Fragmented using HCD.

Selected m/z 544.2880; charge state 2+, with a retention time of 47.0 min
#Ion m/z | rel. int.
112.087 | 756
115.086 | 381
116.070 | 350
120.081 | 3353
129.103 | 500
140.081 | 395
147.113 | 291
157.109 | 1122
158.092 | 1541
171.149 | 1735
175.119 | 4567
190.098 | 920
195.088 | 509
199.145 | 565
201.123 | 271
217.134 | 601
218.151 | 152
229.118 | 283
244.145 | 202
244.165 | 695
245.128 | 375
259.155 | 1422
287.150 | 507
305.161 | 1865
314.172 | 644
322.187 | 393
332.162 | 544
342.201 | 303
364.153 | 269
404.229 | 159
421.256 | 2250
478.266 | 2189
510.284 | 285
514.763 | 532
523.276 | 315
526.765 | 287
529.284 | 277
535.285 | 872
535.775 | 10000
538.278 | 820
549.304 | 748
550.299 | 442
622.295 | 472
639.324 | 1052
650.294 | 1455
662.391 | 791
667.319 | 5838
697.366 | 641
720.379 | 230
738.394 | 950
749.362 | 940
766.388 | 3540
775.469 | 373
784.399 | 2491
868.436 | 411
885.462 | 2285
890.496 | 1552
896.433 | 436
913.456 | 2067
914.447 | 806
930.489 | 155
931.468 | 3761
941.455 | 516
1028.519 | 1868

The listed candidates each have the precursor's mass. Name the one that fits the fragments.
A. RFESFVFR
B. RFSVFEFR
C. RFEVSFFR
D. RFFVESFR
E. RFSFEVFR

E, that is, RFSFEVFR. Matched b and y ion counts: 8 for A, 7 for B, 6 for C, 6 for D and 11 for E.

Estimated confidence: 99%
Fragment matches: imm R-NH3 (112.087), imm F (120.081), y1-H2O (157.109), y1-NH3 (158.092), y1 (175.119), int(EV-CO) (201.123), int(EV) (229.118), b2-NH3 (287.150), y2-NH3 (305.161), y2 (322.187), int(SFE) (364.153), y3-NH3 (404.229), y3 (421.256), a4 (510.284), precursor-H2O^2 (535.285), precursor-NH3^2 (535.775), b4 (538.278), y4 (550.299), a5 (639.324), b5-NH3 (650.294), b5 (667.319), y5 (697.366), a6 (738.394), b6-NH3 (749.362), b6 (766.388), y6 (784.399), a7 (885.462), b7-NH3 (896.433), b7 (913.456), y7-NH3 (914.447), y7 (931.468)